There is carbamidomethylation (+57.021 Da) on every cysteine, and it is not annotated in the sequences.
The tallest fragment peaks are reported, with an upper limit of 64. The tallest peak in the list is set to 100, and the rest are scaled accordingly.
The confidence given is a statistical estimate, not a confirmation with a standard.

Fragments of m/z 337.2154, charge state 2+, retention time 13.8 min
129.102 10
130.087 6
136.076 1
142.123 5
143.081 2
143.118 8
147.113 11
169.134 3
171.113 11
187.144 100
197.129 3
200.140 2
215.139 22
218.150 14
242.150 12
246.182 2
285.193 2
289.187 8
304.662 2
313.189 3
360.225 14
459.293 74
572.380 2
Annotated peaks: 129.102 y1-H2O, 130.087 y1-NH3, 143.081 internal AA, 143.118 internal VA-CO, 147.113 y1, 171.113 internal VA, 187.144 a2, 197.129 b2-H2O, 200.140 y2-H2O, 215.139 b2, 218.150 y2, 242.150 internal VAA, 289.187 y3, 313.189 internal VAAA, 360.225 y4, 459.293 y5, 572.380 y6
Assignment: TIVAAAK
P(correct): 0.99
Other contenders: none close
Mods: none | Mass error: -1.2 ppm | Matched intensity: 95% | Bond coverage: 6 of 6 | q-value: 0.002 | Source protein: Large ribosomal subunit protein eL29 (rpl29, Q54TW3) | Location: 75-81 | Neutral mass: 672.416 Da | Order not fixed by the main ion series: none

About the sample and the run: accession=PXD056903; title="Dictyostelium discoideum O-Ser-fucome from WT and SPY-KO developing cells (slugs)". The sample was prepared from Dictyostelium discoideum. Experimental condition: strain: AX3; genotype: wild type; treatment: immunoprecipitation with anti-O-Ser-fucose antibody; extract: anti-FOS immunoprecipitate. Proteins were proteolysed with trypsin. Fragmentation by HCD; spectra measured on Q Exactive Plus.